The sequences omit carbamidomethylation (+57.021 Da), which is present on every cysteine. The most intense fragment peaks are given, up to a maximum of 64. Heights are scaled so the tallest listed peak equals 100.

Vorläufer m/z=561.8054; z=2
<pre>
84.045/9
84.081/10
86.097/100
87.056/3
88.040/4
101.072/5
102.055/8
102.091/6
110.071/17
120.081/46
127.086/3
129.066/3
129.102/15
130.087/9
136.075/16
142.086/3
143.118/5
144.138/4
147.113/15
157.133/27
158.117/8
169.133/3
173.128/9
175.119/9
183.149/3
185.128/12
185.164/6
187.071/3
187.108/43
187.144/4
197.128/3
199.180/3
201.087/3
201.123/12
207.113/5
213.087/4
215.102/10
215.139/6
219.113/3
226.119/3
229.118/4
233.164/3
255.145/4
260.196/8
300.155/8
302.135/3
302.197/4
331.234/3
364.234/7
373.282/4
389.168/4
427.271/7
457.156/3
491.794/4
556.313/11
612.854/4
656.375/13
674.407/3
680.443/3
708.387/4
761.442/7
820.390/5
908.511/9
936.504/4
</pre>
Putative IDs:
1. DVFSSDVLLK 0.99
Elemental formula: C51H83N11O17 | Share of listed intensity explained: 49% | Backbone bonds with an ion: 6 of 9 | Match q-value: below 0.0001 | Protein: NAD(P) transhydrogenase, mitochondrial isoform X1 (nnt, A0AC58I8H8) | Protein positions: 114-123 | Protein's organism: Danio rerio | Measured neutral mass: 1121.596 Da | Order not shown by the fragments: D1-V2, S5-V7
Fragment annotation:
<pre>
84.045/9 [unassigned]
84.081/10 [imm. K-NH3]
86.097/100 [imm. L/I]
87.056/3 [unassigned]
88.040/4 [a1]
101.072/5 [unassigned]
102.055/8 [unassigned]
102.091/6 [unassigned]
110.071/17 [unassigned]
120.081/46 [imm. F]
127.086/3 [unassigned]
129.066/3 [unassigned]
129.102/15 [y1-H2O]
130.087/9 [y1-NH3]
136.075/16 [unassigned]
142.086/3 [unassigned]
143.118/5 [unassigned]
144.138/4 [unassigned]
147.113/15 [y1]
157.133/27 [unassigned]
158.117/8 [unassigned]
169.133/3 [unassigned]
173.128/9 [unassigned]
175.119/9 [unassigned]
183.149/3 [unassigned]
185.128/12 [unassigned]
185.164/6 [unassigned]
187.071/3 [unassigned]
187.108/43 [a2]
187.144/4 [unassigned]
197.128/3 [unassigned]
199.180/3 [unassigned]
201.087/3 [unassigned]
201.123/12 [unassigned]
207.113/5 [unassigned]
213.087/4 [unassigned]
215.102/10 [b2]
215.139/6 [unassigned]
219.113/3 [unassigned]
226.119/3 [unassigned]
229.118/4 [unassigned]
233.164/3 [unassigned]
255.145/4 [unassigned]
260.196/8 [y2]
300.155/8 [unassigned]
302.135/3 [internal-SDV]
302.197/4 [unassigned]
331.234/3 [unassigned]
364.234/7 [unassigned]
373.282/4 [y3]
389.168/4 [internal-SSDV]
427.271/7 [unassigned]
457.156/3 [unassigned]
491.794/4 [unassigned]
556.313/11 [unassigned]
612.854/4 [unassigned]
656.375/13 [unassigned]
674.407/3 [y6]
680.443/3 [unassigned]
708.387/4 [unassigned]
761.442/7 [y7]
820.390/5 [unassigned]
908.511/9 [y8]
936.504/4 [unassigned]
</pre>

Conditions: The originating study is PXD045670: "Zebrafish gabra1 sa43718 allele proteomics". Organism: Danio rerio. Sample conditions: material: whole brain homogenate. Proteolysis: trypsin. Source instrument: Q Exactive.